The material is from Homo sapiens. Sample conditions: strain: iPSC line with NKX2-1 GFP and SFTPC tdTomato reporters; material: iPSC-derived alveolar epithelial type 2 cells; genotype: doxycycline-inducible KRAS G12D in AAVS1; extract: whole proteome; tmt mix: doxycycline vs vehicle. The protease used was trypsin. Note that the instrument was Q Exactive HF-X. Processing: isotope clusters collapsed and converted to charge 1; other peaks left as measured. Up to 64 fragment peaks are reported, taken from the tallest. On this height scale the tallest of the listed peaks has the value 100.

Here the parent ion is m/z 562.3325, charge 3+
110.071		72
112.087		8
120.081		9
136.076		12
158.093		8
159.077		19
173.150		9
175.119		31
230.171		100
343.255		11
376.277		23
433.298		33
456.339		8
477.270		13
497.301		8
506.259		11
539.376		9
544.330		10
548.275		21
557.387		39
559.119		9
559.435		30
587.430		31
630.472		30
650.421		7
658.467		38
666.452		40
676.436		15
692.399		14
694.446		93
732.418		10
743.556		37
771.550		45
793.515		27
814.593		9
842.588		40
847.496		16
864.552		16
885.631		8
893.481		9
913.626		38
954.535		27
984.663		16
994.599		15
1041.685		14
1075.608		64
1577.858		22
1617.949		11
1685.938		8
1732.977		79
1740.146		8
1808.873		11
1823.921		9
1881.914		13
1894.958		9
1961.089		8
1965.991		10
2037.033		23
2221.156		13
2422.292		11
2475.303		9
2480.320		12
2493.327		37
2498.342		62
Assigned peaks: 110.07 [Imm-H]; 230.17 [whole tag]; 343.26 [b1]; 376.28 [y1]; 433.30 [y2]; 456.34 [b2]; 497.30 [b7²⁺]; 539.38 [b3-H2O]; 544.33 [y3-NH3]; 557.39 [b3]; 666.45 [a4]; 676.44 [b4-H2O]; 692.40 [y4]; 694.45 [b4]; 793.52 [b5]; 864.55 [b6]
Candidate peptides:
- [+229.1629]-ILTHVAEMQGK[+229.1629] (almost certain)
Modified residues: a TMT 6/10/11-plex tag on the N-terminus and a TMT 6/10/11-plex tag on K11; Monoisotopic mass: 1683.9748 Da; Intensity explained: 34%; Backbone bonds with an ion: 9 of 10; Protein: SUN domain-containing protein 2 (SUN2, Q9UH99); Position in protein: 492-502; Observed mass: 1683.976 Da; Stretches of unproven order: M8-Q9